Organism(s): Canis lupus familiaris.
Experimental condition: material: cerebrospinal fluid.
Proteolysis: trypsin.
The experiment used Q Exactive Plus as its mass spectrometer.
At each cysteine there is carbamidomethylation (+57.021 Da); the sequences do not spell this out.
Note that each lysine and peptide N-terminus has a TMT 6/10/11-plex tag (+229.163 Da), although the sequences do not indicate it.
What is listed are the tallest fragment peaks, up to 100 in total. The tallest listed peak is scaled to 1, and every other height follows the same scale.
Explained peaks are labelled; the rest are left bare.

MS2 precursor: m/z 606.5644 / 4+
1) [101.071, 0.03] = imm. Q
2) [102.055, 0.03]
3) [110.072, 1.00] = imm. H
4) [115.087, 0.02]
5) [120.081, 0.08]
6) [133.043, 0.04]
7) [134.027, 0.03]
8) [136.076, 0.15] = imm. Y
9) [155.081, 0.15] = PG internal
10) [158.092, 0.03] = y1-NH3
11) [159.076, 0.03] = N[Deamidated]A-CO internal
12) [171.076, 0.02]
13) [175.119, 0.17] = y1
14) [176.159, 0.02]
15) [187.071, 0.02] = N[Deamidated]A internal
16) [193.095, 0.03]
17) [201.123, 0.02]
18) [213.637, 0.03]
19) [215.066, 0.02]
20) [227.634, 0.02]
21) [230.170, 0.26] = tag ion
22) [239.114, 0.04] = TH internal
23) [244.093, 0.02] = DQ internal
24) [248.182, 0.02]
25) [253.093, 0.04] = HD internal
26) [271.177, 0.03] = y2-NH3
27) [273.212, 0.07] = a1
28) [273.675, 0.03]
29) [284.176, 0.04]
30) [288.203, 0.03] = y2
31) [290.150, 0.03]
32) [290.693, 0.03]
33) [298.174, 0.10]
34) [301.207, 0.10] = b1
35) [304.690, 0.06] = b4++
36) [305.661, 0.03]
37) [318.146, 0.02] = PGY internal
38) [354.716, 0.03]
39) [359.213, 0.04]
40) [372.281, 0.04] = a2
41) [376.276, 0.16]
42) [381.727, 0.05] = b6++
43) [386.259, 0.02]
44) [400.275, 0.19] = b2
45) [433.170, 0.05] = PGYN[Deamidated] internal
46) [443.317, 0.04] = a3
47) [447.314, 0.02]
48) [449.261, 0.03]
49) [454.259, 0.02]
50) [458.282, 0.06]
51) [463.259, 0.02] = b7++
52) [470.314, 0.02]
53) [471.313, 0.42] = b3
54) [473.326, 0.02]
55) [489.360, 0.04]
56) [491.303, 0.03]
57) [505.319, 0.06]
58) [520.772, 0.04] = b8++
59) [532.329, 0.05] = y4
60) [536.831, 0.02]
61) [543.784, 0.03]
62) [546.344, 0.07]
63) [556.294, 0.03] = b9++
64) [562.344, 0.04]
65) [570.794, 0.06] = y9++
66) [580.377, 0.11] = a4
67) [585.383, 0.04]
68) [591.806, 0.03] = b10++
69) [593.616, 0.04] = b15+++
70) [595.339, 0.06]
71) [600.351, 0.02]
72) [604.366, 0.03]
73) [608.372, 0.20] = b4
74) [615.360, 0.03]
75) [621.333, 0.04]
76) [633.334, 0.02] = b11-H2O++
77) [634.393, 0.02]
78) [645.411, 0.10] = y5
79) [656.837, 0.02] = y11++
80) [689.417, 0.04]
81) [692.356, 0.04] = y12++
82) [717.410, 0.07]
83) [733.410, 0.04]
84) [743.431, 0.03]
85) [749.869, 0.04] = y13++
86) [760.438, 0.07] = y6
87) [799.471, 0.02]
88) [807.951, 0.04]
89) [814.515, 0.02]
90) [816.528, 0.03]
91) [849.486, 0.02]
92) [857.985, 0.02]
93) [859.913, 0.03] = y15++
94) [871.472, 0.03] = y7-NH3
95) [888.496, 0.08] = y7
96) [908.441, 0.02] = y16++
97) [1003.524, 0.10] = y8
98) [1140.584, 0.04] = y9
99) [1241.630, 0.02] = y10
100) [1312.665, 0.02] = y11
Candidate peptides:
* AVAHPGYN[Deamidated]AATHDQDIMLLR, 99%
Modified residues: deamidation on N8; Elemental formula: C103[13C]4H168N29[15N]O32S; Calculated monoisotopic mass: 2422.2266 Da; Backbone bonds with an ion: 18 of 19; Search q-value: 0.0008; Neutral mass: 2422.228 Da; Order taken from the database: M17-L18